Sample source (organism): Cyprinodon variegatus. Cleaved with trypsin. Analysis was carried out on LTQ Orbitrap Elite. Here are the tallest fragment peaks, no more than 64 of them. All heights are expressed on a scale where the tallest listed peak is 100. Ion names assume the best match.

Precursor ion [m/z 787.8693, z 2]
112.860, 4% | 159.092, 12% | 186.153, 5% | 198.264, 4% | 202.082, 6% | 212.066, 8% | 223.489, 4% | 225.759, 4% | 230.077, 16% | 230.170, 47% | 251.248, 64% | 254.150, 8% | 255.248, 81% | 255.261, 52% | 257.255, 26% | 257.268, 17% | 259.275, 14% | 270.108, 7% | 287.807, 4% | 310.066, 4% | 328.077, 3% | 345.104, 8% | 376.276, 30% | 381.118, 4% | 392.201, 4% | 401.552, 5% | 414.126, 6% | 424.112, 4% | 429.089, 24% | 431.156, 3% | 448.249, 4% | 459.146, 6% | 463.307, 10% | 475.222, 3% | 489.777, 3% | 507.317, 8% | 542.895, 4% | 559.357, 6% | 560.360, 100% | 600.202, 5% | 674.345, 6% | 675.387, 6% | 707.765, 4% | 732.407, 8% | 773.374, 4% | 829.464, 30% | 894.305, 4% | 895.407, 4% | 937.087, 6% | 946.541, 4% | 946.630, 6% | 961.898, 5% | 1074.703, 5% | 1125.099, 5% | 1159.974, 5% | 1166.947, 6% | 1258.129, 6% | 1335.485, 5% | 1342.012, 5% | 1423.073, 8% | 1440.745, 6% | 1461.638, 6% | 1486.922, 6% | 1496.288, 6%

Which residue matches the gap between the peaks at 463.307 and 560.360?
A residue mass of 97.053, that of proline (P), matches the observed gap of 97.053.

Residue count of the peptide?
It contains 12 residues.

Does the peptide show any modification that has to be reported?
Yes, it bears a TMT 6/10/11-plex tag on K12.

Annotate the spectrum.
y1: 376.28
y2: 463.31
y3: 560.36
y4: 675.39
y5: 732.41
y6: 829.46
b2: 230.08
b3: 345.10
b4: 459.15
b2-H2O: 212.07
b3-NH3: 328.08
a2: 202.08
int(PGD): 270.11
imm(W): 159.09
tag ion: 230.17

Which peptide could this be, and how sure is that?
DNDNWTPGDPSK[TMT6plex] [99%]

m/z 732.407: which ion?
The peak at m/z 732.407 is the ion y5, which here means the last 5 residues (GDPSK), charge 1+.

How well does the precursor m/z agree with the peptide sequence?
The calculated m/z is 787.8679, so the error is +1.8 ppm.